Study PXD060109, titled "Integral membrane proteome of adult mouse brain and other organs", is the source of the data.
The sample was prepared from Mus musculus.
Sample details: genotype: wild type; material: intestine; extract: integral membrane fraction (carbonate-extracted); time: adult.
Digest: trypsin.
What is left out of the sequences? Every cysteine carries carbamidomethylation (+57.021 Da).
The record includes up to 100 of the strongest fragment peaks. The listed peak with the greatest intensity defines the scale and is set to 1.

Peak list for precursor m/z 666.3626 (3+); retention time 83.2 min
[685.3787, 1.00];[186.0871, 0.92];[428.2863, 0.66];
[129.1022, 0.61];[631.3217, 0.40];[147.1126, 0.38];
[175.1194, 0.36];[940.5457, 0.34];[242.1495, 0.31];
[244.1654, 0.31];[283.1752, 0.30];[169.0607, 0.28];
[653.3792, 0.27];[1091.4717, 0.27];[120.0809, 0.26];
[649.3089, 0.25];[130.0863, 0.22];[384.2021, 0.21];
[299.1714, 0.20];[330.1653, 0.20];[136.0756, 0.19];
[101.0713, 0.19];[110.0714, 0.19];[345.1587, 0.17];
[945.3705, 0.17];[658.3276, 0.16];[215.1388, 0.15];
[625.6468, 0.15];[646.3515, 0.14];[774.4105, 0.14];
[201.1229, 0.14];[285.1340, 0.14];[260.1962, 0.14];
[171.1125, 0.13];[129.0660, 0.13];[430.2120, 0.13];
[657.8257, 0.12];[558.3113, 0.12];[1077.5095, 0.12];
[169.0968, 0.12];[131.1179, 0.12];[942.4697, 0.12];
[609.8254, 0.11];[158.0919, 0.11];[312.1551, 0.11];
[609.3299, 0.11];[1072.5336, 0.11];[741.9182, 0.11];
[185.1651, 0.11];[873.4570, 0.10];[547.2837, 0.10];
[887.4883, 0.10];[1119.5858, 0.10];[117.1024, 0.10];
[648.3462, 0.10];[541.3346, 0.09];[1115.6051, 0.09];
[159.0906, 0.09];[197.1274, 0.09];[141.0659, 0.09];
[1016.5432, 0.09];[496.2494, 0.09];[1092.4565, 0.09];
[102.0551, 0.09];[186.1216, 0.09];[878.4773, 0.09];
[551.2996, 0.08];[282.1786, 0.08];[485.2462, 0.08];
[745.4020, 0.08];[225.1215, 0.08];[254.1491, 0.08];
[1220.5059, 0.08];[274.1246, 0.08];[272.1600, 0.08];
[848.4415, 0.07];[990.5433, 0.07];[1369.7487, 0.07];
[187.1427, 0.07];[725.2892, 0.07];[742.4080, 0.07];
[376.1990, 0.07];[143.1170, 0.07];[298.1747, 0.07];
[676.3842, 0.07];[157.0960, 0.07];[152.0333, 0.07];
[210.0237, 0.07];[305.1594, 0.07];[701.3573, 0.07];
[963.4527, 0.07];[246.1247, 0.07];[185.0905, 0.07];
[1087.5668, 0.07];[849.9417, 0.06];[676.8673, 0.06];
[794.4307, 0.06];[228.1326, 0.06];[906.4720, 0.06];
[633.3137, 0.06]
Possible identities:
1) GQLTDIPGKM[+15.9949]PNSTIPALK (99%)
Molecular formula: C87H149N23O28S; Calculated monoisotopic mass: 1996.0663 Da; Share of listed intensity explained: 41%; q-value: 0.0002; Protein match: Lysophospholipid acyltransferase 5 (Lpcat3, Q91V01); Location: 214-232; Stretches of unproven order: G1-Q2, T4-D5, P7-M10, P11-I15, P16-A17
Assignments:
- Imm-Q, 101.0713
- y1-18, 129.1022
- y1-17, 130.0863
- y1, 147.1126
- a2, 158.0919
- b2-17, 169.0607
- b2, 186.0871
- y2, 260.1962
- internal IPA, 282.1786
- internal PGK, 283.1752
- b3, 299.1714
- internal LTD-18, 312.1551
- internal LTD, 330.1653
- y4, 428.2863
- internal PGKM[+15.9949], 430.2120
- y13-64(2+), 653.3792
- y13-17(2+), 676.8673
- y13(2+), 685.3787
- y14(2+), 741.9182
- y9, 940.5457
- y13, 1369.7487